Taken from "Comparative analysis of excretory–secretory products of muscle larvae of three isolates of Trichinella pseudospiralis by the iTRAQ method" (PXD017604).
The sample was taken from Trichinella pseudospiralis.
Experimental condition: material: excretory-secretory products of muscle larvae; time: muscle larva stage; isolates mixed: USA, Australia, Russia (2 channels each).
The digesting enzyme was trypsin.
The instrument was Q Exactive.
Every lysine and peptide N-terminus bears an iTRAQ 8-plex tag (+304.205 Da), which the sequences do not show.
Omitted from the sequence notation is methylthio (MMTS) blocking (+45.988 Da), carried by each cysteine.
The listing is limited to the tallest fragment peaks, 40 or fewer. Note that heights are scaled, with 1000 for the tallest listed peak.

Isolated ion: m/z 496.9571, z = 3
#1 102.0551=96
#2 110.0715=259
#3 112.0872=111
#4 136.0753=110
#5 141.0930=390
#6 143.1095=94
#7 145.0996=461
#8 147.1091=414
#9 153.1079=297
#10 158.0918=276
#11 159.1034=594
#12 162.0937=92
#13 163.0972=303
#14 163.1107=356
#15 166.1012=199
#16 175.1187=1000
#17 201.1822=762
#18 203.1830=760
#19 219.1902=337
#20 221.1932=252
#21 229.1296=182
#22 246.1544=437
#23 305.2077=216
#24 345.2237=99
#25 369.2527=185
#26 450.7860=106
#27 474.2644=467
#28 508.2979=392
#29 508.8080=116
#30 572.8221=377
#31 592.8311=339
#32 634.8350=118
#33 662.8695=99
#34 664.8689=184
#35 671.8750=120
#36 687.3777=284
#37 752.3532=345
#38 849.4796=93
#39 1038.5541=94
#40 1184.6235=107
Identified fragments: 102.06: imm E, 112.09: imm R-NH3, 136.08: imm Y, 158.09: y1-NH3, 175.12: y1, 229.13: y2-NH3, 246.15: y2, 345.22: y3, 369.25: b1^2, 450.79: b2^2, 474.26: y4, 508.30: b3^2, 572.82: b4^2, 752.35: y6
Top hit: KYDEVAR
Confidence: firm
Modified residues: only the fixed ones; Calculated mass: 1487.8558 Da; Precursor error: -4.2 ppm; Backbone bonds with an ion: 6 of 6; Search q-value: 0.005; Observed mass: 1487.849 Da; Residues the ladder does not order: none